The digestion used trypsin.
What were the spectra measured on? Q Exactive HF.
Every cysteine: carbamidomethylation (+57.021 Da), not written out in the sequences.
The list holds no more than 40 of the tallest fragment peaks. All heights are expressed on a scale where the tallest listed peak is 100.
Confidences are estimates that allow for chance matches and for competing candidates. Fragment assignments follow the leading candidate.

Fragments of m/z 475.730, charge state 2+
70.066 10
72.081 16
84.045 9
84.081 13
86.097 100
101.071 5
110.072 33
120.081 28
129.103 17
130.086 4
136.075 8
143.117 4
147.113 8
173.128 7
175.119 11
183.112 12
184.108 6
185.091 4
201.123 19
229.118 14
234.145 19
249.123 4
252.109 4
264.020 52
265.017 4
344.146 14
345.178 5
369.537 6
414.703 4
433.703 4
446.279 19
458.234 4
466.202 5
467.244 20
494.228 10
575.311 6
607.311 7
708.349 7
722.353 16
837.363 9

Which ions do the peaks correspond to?
- imm E-18, 84.045
- imm K-17, 84.081
- imm L/I, 86.097
- y1-18, 129.103
- y1-17, 130.086
- y1, 147.113
- a2, 201.123
- b2, 229.118
- y2, 234.145
- b3, 344.146
- y3-18, 345.178
- y4, 494.228
- y5, 607.311
- y7, 837.363

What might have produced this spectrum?
1. LDDLMESK, probability 99%